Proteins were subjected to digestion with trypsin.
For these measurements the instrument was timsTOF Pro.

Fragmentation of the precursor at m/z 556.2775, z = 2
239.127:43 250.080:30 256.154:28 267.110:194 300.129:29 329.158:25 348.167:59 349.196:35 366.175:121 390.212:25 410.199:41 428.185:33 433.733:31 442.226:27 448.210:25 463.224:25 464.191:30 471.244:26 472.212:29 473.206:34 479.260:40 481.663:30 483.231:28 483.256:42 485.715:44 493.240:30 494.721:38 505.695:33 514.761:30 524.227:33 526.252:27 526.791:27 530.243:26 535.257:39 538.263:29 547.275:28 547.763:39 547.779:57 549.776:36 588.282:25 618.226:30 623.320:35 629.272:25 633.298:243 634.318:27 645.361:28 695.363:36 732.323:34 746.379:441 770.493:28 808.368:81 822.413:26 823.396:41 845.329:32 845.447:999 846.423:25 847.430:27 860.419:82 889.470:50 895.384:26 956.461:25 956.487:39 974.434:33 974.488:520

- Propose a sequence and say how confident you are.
  HEVLNETNR (0.99)

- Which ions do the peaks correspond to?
  267.110 (b2), 348.167 (b3-H2O), 366.175 (b3), 390.212 (y3), 479.260 (b4), 547.275 (precursor-H2O++), 547.763 (precursor-NH3++), 633.298 (y5), 746.379 (y6), 823.396 (b7), 845.447 (y7), 956.487 (y8-H2O), 974.488 (y8)

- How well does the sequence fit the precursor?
  Calculated m/z: 556.2782; error: -1.2 ppm.